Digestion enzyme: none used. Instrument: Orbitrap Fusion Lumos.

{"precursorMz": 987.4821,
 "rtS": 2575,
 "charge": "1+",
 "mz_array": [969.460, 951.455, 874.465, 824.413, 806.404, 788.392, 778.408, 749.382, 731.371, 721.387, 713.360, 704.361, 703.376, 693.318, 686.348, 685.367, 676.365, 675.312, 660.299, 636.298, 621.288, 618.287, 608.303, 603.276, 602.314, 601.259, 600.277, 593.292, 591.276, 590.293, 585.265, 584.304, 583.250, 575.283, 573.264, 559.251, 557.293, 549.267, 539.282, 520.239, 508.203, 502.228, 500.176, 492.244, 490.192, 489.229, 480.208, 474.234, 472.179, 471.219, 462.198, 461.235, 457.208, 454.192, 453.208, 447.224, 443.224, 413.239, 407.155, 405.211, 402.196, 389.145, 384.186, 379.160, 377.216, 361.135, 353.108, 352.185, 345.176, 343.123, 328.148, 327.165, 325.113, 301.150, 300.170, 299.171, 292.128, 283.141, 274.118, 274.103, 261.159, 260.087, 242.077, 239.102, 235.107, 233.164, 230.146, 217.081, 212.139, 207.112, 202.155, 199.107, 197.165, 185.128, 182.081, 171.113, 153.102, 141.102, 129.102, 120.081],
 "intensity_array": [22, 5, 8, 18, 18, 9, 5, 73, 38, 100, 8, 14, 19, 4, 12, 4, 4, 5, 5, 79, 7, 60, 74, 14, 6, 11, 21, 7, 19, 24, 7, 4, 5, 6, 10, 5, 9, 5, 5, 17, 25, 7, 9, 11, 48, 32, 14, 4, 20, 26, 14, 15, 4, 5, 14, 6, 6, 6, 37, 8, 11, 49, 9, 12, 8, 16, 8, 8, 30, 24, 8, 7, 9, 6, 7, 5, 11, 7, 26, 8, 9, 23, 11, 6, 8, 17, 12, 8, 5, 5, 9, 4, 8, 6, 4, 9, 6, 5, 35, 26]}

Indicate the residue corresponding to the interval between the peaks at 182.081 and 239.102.
The difference is 57.021, which corresponds to glycine (G), residue mass 57.021.

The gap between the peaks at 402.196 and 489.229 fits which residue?
The residue matching the gap of 87.033 is serine (S), residue mass 87.032.

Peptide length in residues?
9 amino acid residues.

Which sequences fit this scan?
KTDGSFIGY
Confidence: 99%
Lower-ranked matches: -

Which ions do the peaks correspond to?
721.39 is a7+ | 636.30 is b6+ | 608.30 is a6+ | 749.38 is b7+ | 618.29 is b6-H2O+ | 731.37 is b7-H2O+ | 407.16 is DGSF internal | 489.23 is b5+ | 345.18 is b3+ | 471.22 is b5-H2O+ | 274.12 is GSF-H2O internal | 120.08 is immonium F | 260.09 is DGS internal | 969.46 is prec-H2O+ | 806.40 is b8+ | 361.14 is TDGS internal | 461.24 is a5+ | 292.13 is GSF internal | 242.08 is DGS-H2O internal | 402.20 is b4+ | 202.16 is a2+ | 788.39 is b8-H2O+ | 384.19 is b4-H2O+ | 352.19 is y3+ | 274.10 is TDG internal | 405.21 is GSFI internal | 239.10 is y2+ | 778.41 is a8+ | 182.08 is y1+

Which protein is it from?
RAC-gamma serine/threonine-protein kinase (AKT3, Q9Y243), residues 30 to 38.